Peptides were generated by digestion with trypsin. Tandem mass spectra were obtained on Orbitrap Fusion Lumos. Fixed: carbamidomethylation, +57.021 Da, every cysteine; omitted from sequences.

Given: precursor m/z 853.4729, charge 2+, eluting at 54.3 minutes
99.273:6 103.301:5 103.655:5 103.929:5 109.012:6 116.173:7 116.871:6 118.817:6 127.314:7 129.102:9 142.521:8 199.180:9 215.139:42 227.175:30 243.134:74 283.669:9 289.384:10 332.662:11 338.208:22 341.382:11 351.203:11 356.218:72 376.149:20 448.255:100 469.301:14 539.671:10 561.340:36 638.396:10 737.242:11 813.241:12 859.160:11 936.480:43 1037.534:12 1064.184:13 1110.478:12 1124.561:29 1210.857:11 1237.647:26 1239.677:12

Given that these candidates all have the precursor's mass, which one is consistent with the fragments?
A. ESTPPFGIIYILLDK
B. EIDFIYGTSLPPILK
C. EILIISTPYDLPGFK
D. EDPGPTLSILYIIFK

The answer is C.

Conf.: 0.99
Assignments: y1-H2O = 129.102, IL-CO internal = 199.180, a2 = 215.139, IL internal = 227.175, b2 = 243.134, b3-H2O = 338.208, y3 = 351.203, b3 = 356.218, PYD internal = 376.149, y4 = 448.255, b4 = 469.301, y5 = 561.340, y8 = 936.480, y9 = 1037.534, y10 = 1124.561, y11 = 1237.647